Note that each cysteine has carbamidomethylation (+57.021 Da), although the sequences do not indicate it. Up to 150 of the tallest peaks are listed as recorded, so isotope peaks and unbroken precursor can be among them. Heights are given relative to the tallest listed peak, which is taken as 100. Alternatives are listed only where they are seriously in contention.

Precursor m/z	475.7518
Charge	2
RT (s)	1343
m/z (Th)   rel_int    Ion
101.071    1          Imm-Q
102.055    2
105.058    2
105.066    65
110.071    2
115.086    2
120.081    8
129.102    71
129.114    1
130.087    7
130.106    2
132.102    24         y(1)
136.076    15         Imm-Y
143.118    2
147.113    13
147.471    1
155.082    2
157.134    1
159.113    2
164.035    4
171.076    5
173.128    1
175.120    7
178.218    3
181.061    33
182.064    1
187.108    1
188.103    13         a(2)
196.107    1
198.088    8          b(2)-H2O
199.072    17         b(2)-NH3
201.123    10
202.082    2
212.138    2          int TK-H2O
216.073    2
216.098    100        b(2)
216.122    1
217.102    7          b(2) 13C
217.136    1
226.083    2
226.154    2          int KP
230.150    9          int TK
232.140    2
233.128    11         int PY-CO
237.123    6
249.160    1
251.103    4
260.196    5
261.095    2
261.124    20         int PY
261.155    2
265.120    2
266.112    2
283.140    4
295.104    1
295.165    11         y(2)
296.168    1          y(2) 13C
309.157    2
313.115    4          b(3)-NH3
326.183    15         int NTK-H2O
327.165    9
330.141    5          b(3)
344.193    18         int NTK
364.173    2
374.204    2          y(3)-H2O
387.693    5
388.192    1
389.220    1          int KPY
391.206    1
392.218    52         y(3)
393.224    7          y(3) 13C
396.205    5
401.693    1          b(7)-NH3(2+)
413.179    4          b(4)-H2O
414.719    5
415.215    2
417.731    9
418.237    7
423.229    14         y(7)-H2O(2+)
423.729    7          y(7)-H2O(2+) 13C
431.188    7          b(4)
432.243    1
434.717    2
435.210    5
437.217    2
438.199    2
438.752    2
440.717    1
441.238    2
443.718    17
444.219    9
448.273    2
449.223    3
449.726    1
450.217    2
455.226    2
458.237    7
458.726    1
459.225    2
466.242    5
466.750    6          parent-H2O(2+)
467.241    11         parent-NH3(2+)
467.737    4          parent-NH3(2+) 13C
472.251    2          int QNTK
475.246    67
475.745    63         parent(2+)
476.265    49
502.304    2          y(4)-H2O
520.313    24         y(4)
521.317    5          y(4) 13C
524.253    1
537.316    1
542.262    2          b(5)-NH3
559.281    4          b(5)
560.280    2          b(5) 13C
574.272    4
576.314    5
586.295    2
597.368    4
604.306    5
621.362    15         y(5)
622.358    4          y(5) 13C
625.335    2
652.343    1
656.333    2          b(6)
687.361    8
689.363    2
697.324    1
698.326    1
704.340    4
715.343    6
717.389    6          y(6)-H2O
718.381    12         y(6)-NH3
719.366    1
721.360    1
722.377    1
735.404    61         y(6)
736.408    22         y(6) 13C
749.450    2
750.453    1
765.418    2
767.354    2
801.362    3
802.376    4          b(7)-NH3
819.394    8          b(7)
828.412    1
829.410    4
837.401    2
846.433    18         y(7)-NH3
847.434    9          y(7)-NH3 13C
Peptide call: SQNTKPYL
Estimated probability: 0.99
Calculated mass: 949.4869 Da; Share of listed intensity explained: 53%; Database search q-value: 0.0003; Observed mass: 949.489 Da; Stretches of unproven order: S1-Q2

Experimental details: Sample conditions: run type: standard; material: synthetic tryptic peptide pool. Acquired on Orbitrap Fusion ETD with HCD. No biological sample was used; the peptides were synthesised.